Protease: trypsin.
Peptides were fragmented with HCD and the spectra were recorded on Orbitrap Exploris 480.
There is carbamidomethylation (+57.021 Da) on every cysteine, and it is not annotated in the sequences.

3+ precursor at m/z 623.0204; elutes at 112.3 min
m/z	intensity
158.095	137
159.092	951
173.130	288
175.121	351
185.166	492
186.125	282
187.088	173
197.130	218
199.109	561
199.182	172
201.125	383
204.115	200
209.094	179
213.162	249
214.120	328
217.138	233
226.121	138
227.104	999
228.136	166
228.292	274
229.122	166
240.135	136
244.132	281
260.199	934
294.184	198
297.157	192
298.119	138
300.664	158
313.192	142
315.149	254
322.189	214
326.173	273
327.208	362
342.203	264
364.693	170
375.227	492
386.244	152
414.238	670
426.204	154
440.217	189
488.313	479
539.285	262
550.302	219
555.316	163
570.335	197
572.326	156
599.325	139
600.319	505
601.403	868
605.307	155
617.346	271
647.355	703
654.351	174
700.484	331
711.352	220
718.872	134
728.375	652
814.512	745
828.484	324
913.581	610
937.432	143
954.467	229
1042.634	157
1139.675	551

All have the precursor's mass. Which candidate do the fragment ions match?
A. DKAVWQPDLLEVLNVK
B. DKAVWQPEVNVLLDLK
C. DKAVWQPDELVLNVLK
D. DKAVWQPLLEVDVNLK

Choose B, DKAVWQPEVNVLLDLK.

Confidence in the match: 99%
What each peak is: imm(W) (159.092), internal-VL-CO (185.166), internal-VN-CO (186.125), b4-NH3++ (199.109), internal-EV-CO (201.125), internal-VL (213.162), internal-VN (214.120), b2-H2O (226.121), b2-NH3 (227.104), internal-EV (229.122), b2 (244.132), y2 (260.199), b3-H2O (297.157), b5++ (300.664), internal-VNV (313.192), internal-WQ (315.149), internal-PEV (326.173), internal-NVL (327.208), internal-LLD (342.203), b6++ (364.693), y3 (375.227), a4 (386.244), b4 (414.238), internal-PEVN (440.217), y4 (488.313), internal-PEVNV (539.285), y10++ (570.335), a5 (572.326), b5 (600.319), y5 (601.403), p-NH3+++ (617.346), b6-NH3 (711.352), b6 (728.375), y7 (814.512), y8 (913.581), b8 (954.467), y9 (1042.634), y10 (1139.675)